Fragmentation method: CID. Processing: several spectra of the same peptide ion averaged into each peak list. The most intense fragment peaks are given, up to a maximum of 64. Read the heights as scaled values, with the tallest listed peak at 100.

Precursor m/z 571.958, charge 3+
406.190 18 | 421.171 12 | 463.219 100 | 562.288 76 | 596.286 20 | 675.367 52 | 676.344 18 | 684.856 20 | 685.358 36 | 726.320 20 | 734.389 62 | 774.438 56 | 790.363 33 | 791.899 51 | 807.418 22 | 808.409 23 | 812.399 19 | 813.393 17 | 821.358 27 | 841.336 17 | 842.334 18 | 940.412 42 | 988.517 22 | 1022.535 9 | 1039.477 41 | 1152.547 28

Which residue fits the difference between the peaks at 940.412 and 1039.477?
The spacing comes out at 99.065. That corresponds to valine (V), residue mass 99.068.

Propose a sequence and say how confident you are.
MDVGSVHDVVLVGGSSR
Confidence in the match: firm, 99%

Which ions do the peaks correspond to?
463.219: y5
562.288: y6
734.389: y15++
774.438: y8
675.367: y7
791.899: y16++
940.412: b9
1039.477: b10
1152.547: b11
988.517: y10
684.856: y14++
726.320: b7
406.190: y4
676.344: y14-NH3++
842.334: b8 isotope
841.336: b8
421.171: b8++

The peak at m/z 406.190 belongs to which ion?
For m/z 406.190, the assignment is y4: the last 4 residues (GSSR), charge 1+.

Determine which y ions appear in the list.
y4, y5, y6, y7, y8, y10, y14, y15 and y16.